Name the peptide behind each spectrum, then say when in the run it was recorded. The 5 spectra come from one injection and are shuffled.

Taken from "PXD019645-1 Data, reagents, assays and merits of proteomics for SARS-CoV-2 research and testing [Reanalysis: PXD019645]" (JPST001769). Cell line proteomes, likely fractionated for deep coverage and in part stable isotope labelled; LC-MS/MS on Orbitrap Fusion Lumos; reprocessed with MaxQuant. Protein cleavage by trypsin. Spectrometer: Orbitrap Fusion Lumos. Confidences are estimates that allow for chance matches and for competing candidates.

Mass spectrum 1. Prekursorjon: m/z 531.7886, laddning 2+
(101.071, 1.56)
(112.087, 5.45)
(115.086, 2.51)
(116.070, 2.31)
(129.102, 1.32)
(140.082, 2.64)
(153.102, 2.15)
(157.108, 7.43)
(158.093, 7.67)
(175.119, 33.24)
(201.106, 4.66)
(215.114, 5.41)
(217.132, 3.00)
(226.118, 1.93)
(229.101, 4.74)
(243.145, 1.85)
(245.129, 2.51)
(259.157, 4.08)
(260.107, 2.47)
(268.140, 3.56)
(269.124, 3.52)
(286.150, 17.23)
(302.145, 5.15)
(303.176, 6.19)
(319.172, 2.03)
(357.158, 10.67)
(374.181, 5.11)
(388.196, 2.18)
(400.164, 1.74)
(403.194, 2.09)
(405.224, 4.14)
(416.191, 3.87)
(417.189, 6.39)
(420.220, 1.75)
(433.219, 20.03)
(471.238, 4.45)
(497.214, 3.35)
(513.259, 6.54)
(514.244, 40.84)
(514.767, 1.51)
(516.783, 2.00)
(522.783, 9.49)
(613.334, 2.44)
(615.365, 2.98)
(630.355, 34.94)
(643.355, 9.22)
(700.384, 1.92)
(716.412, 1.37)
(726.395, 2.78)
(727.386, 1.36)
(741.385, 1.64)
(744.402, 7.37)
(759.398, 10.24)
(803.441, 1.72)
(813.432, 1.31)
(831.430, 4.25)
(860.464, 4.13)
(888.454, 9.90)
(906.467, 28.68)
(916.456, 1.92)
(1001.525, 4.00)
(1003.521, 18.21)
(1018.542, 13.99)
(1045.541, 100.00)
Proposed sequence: RFEPLTSGR (prob. 0.99)
Identified fragments: 175.12 is y1; 319.17 is y3; 420.22 is y4; 630.36 is y6; 759.40 is y7; 906.47 is y8; 433.22 is b3; 643.36 is b5; 744.40 is b6; 831.43 is b7; 888.45 is b8; 157.11 is y1-H2O; 158.09 is y1-NH3; 215.11 is y2-NH3; 302.15 is y3-NH3; 403.19 is y4-NH3; 613.33 is y6-NH3; 741.39 is y7-H2O; 416.19 is b3-NH3; 726.40 is b6-H2O; 405.22 is a3; 716.41 is a6; 803.44 is a7; 860.46 is a8; 522.78 is p-H2O^2+; 112.09 is immonium R-NH3
Retention time: 5.2 min

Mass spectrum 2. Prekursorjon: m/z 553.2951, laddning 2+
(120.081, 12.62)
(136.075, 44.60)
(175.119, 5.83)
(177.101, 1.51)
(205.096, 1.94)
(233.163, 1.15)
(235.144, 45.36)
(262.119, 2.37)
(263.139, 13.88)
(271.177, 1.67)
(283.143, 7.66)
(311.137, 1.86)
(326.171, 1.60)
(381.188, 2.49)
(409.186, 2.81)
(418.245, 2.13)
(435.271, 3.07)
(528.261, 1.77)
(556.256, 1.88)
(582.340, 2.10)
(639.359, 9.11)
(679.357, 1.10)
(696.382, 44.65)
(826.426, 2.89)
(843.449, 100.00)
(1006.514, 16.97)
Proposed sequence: VYFGGFFIR (prob. 0.99)
Identified fragments: 175.12 is y1; 435.27 is y3; 582.34 is y4; 639.36 is y5; 696.38 is y6; 843.45 is y7; 1006.51 is y8; 263.14 is b2; 271.18 is y2-NH3; 418.25 is y3-NH3; 679.36 is y6-NH3; 826.43 is y7-NH3; 235.14 is a2; 177.10 is internal FG-CO; 205.10 is internal FG; 262.12 is internal FGG; 283.14 is internal YF-CO; 311.14 is internal YF; 409.19 is internal FGGF; 120.08 is immonium F; 136.08 is immonium Y
Retention time: 14.2 min

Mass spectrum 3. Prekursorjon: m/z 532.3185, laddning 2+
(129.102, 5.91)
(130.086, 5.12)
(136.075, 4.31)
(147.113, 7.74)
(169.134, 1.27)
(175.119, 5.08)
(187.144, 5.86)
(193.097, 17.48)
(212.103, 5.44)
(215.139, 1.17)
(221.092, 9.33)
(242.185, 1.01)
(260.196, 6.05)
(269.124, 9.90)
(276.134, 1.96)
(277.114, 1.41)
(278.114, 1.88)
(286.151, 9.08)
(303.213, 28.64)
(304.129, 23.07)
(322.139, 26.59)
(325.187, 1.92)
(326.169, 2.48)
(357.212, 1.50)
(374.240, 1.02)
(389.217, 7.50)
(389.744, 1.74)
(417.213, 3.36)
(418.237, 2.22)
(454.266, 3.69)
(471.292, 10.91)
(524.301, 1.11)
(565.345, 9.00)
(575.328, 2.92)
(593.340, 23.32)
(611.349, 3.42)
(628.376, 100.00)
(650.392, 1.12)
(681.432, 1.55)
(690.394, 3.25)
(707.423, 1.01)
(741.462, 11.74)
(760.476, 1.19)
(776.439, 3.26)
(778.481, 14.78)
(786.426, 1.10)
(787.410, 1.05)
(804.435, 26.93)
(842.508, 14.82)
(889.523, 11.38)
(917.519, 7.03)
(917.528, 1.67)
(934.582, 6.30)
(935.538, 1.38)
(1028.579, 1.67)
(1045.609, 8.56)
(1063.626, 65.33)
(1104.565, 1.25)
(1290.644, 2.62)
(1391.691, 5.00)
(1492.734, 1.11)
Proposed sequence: ERPPLPNLK (prob. 0.99)
Identified fragments: 147.11 is y1; 260.20 is y2; 374.24 is y3; 471.29 is y4; 681.43 is y6; 778.48 is y7; 389.74 is y7^2+; 934.58 is y8; 286.15 is b2; 593.34 is b5; 690.39 is b6; 804.44 is b7; 917.52 is b8; 129.10 is y1-H2O; 130.09 is y1-NH3; 242.19 is y2-H2O; 357.21 is y3-NH3; 454.27 is y4-NH3; 269.12 is b2-NH3; 575.33 is b5-H2O; 786.43 is b7-H2O; 787.41 is b7-NH3; 565.35 is a5; 776.44 is a7; 889.52 is a8; 1063.63 is p; 325.19 is internal LPN
Retention time: 6.5 min

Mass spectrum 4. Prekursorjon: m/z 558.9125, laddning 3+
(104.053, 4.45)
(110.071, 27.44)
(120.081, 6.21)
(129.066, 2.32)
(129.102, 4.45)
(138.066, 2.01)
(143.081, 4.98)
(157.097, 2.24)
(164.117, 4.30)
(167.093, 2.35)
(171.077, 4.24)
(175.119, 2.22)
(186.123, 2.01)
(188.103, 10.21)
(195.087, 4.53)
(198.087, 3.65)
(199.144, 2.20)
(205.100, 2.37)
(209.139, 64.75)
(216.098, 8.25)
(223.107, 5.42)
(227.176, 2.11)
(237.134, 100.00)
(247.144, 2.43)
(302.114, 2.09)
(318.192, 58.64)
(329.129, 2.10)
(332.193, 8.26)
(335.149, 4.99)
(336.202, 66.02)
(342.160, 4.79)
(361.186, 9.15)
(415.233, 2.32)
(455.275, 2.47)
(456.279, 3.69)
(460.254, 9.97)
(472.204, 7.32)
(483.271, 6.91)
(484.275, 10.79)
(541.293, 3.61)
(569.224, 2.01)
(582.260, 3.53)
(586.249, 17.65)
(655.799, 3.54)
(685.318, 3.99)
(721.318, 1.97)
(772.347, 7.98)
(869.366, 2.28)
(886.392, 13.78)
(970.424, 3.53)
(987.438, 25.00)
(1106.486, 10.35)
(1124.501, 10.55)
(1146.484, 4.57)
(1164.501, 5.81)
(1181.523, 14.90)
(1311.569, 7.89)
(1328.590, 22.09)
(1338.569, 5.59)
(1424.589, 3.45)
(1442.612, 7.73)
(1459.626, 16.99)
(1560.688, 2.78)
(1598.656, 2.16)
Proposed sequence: NTMFGHTNSVNHC[+57.0215]R (prob. 0.99)
Identified fragments: 175.12 is y1; 335.15 is y2; 472.20 is y3; 586.25 is y4; 685.32 is y5; 772.35 is y6; 886.39 is y7; 987.44 is y8; 1124.50 is y9; 1181.52 is y10; 1328.59 is y11; 1459.63 is y12; 1560.69 is y13; 216.10 is b2; 569.22 is y4-NH3; 869.37 is y7-NH3; 1106.49 is y9-H2O; 1164.50 is y10-NH3; 582.26 is y10-H2O^2+; 1311.57 is y11-NH3; 655.80 is y11-H2O^2+; 1442.61 is y12-NH3; 721.32 is y12-H2O^2+; 198.09 is b2-H2O; 329.13 is b3-H2O; 188.10 is a2; 104.05 is immonium M; 110.07 is immonium H; 120.08 is immonium F
Retention time: 3.3 min

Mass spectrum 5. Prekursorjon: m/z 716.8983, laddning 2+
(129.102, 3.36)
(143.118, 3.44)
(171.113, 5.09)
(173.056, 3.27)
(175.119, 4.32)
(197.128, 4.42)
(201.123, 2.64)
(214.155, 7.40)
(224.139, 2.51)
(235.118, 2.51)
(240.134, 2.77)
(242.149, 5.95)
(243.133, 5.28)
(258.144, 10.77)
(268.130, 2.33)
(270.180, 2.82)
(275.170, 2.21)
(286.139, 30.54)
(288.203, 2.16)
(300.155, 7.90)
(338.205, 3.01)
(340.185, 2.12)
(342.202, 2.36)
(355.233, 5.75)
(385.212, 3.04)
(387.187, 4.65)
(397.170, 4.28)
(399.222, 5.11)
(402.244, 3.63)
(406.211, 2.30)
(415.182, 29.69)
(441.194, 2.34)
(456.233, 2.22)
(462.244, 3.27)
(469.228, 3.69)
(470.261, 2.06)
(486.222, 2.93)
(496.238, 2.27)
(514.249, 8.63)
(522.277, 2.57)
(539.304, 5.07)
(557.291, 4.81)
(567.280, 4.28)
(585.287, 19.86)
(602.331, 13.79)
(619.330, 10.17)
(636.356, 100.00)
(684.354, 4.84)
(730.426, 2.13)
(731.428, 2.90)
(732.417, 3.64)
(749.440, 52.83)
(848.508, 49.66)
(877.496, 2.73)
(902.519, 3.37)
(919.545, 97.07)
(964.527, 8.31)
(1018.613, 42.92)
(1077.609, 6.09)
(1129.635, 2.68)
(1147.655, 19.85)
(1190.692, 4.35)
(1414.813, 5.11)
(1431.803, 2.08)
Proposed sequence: DGLEVAVLPHNIR (prob. 0.99)
Identified fragments: 175.12 is y1; 288.20 is y2; 402.24 is y3; 539.30 is y4; 636.36 is y5; 749.44 is y6; 848.51 is y7; 919.55 is y8; 1018.61 is y9; 1147.66 is y10; 173.06 is b2; 286.14 is b3; 415.18 is b4; 514.25 is b5; 585.29 is b6; 684.35 is b7; 522.28 is y4-NH3; 619.33 is y5-NH3; 732.42 is y6-NH3; 902.52 is y8-NH3; 1129.64 is y10-H2O; 268.13 is b3-H2O; 397.17 is b4-H2O; 496.24 is b5-H2O; 567.28 is b6-H2O; 258.14 is a3; 387.19 is a4; 557.29 is a6; 143.12 is internal GL-CO; 171.11 is internal GL; 235.12 is internal PH; 243.13 is internal LE; 270.18 is internal VAV; 300.16 is internal GLE; 342.20 is internal LEV; 399.22 is internal GLEV; 462.24 is internal LPHN
Probable second peptide in the scan: QLLLSFKPVMQK, charge 2, m/z 716.42; its peaks: 242.15 is b2; 275.17 is y2; 355.23 is b3; 406.21 is y3; 602.33 is y5; 730.43 is y6; 877.50 is y7; 964.53 is y8; 1077.61 is y9; 1190.69 is y10
Retention time: 11.0 min